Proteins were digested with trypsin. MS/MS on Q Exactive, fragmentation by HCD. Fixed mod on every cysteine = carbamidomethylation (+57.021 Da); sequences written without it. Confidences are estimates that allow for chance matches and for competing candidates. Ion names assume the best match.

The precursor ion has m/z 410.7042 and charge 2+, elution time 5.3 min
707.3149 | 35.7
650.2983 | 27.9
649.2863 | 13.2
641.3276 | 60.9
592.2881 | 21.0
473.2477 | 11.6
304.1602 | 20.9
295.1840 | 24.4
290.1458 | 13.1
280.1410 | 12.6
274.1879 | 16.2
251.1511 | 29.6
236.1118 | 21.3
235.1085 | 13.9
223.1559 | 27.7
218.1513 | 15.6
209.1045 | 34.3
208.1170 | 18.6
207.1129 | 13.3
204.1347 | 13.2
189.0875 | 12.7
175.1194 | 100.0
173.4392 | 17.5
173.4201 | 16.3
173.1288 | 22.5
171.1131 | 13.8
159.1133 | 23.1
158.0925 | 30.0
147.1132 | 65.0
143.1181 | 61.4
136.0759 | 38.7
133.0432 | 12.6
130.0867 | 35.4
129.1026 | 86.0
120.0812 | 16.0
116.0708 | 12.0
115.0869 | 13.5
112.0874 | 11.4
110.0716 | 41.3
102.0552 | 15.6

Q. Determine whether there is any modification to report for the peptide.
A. No.

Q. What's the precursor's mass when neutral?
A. 819.394 Da; that is (m/z − 1.00728) times 2.

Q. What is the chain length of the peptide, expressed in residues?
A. 8 amino acid residues.

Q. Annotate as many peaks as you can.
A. 147.1132 -> y1 +K; 204.1347 -> y2 +G; 650.2983 -> y6; 707.3149 -> y7 +G; 171.1131 -> b2 +IG; 129.1026 -> y1-H2O; 130.0867 -> y1-NH3; 143.1181 -> a2; 133.0432 -> imm. C(cam)

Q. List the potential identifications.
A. IGCSQAGK
Estimated confidence: high, 95%

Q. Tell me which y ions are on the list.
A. y1, y2, y6 and y7.

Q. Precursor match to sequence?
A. The deviation from the calculated m/z of 410.7027 is +3.6 ppm.

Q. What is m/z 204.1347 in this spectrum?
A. The peak at m/z 204.1347 belongs to y2, i.e. the last 2 residues (GK), charge 1+.

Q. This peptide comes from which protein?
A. Phenylalanine--tRNA ligase alpha subunit, cytoplasmic (At4g39280, Q9T034), residues 101 to 108.